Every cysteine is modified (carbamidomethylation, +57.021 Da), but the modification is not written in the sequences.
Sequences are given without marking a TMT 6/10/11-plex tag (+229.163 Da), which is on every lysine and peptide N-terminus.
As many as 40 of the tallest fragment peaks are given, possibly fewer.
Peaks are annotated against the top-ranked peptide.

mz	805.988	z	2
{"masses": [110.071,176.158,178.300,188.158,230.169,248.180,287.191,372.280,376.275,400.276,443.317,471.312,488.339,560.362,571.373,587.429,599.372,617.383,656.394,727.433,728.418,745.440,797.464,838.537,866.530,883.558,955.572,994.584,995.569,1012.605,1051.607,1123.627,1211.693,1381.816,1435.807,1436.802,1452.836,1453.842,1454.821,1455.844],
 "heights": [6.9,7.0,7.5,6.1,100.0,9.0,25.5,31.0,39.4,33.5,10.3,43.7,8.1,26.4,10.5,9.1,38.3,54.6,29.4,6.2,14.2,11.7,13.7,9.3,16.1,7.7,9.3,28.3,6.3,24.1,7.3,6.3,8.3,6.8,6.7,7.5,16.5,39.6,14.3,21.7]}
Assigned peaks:
y1 +K	376.275
y3 +PS	560.362
y4 +G	617.383
y5 +Q	745.440
y7 +PL	955.572
y8 +G	1012.605
y10 +AQ	1211.693
b1 +G	287.191
b2 +L	400.276
b3 +A	471.312
b4 +Q	599.372
b5 +G	656.394
b7 +PL	866.530
b8 +Q	994.584
b9 +G	1051.607
y5-H2O	727.433
y5-NH3	728.418
y8-NH3	995.569
y9-NH3	1123.627
a2	372.280
a3	443.317
a4	571.373
a7	838.537
intact tag	230.169
Candidates:
  GLAQGPLQGPSK (high, 99%)
Mods: only the fixed ones | Backbone bonds with an ion: 9 of 11 | Source protein: Transcription termination factor 2 (Ttf2, Q5NC05) | Neutral mass: 1609.961 Da | Order not fixed by the main ion series: P6-L7, P10-S11

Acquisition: Species in the dataset: Homo sapiens and Mus musculus. Conditions of this sample: method: TMT isobaric labelling, high pH reversed-phase fractionation, nanoLC-MS/MS DDA; fraction: fraction 3. Cleavage enzyme: trypsin. Note that fragmentation was by HCD.